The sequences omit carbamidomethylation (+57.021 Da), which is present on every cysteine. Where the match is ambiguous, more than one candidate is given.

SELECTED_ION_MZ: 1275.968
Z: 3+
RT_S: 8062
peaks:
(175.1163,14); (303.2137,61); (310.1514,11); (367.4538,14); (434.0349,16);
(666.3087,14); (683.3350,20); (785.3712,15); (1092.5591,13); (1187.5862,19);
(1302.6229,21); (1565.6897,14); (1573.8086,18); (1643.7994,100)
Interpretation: (-17.03)-QKTENVFVDEPLIHATTYIPLMDNADSSPVVDKR (uncertain, 60%)
Fragment annotation:
y1+: 175.12
y2+: 303.21
y11+: 1187.59
y12+: 1302.62
y15+: 1643.80
b6+: 683.34
b6-NH3+: 666.31
internal-HAT: 310.15

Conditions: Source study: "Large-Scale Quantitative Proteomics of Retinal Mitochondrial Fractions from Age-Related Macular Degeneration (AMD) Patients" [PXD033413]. Sample from Homo sapiens. Experimental condition: material: retinal pigment epithelium, organelle-enriched fraction; clinical group: no AMD (Minnesota Grading System stage 1). Digestion enzyme: trypsin. Data acquired on Orbitrap Fusion Lumos.